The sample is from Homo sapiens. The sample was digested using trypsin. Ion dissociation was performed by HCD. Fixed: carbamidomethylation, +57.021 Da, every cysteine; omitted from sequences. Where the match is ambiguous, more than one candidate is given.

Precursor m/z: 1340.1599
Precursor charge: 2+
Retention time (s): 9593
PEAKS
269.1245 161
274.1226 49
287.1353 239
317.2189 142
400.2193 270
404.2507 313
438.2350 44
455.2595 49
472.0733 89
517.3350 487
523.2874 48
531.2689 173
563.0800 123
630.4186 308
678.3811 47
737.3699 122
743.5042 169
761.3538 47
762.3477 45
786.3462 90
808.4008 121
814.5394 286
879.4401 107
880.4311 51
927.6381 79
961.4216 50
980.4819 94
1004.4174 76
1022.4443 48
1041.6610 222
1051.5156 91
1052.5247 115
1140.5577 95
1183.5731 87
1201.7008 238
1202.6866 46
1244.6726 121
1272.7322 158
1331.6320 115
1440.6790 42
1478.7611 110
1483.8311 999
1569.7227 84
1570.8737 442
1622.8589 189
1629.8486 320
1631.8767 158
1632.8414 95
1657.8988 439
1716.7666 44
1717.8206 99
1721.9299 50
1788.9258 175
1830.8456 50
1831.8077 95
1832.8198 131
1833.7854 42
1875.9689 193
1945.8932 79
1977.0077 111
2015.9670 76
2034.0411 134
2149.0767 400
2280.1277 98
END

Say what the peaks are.
y3 (317.22) | y4 (404.25) | y5 (517.34) | y6 (630.42) | y7 (743.50) | y8 (814.54) | y11 (1041.66) | y12 (1201.70) | y13 (1272.73) | y15 (1483.83) | y16 (1570.87) | y17 (1657.90) | y18 (1788.93) | y19 (1875.97) | y20 (1977.01) | y21 (2034.04) | y22 (2149.08) | y23^2+ (1140.56) | b3 (287.14) | b4 (400.22) | b3-H2O (269.12) | b8-H2O (786.35) | b10-H2O (1004.42)

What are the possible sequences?
- GTQLMN[Deamidated]GTSMSSPNACGGIALILSGLK - 99%

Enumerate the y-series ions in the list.
y3, y4, y5, y6, y7, y8, y11, y12, y13, y15, y16, y17, y18, y19, y20, y21, y22 and y23.